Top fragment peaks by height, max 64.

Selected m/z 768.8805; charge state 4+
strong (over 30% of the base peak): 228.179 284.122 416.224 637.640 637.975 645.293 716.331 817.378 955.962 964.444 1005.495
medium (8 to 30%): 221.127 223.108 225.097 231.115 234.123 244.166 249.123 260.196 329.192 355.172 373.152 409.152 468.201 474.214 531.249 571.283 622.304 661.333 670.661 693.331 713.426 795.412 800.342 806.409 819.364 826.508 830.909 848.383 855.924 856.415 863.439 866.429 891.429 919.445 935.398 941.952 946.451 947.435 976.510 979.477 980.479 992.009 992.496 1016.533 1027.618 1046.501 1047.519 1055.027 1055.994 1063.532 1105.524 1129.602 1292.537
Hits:
* SYWK(+57.02)ALGISPFHEHAEVVFTANDSGPR, 0.65
Neutral mass: 3071.493 Da
Assignments: 329.192 (y3), 416.224 (y4), 531.249 (y5), 645.293 (y6), 716.331 (y7), 817.378 (y8), 964.444 (y9), 1105.524 (y20 2+), 622.304 (b4), 693.331 (b5), 806.409 (b6), 863.439 (b7), 976.510 (b8), 855.924 (b14 2+), 891.429 (b15 2+), 955.962 (b16 2+), 637.640 (b16 3+), 1005.495 (b17 2+), 670.661 (b17 3+), 1055.027 (b18 2+), 800.342 (y8-NH3), 474.214 (y9-NH3 2+), 1046.501 (y10-NH3), 223.108 (a2), 221.127 (int(FT-CO)), 249.123 (int(FT)), 637.975 (b16 3+ M+1)

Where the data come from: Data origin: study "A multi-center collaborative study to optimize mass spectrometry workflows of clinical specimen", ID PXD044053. Sample species: Homo sapiens. The enzyme used for digestion was trypsin. Tandem mass spectra were obtained by HCD.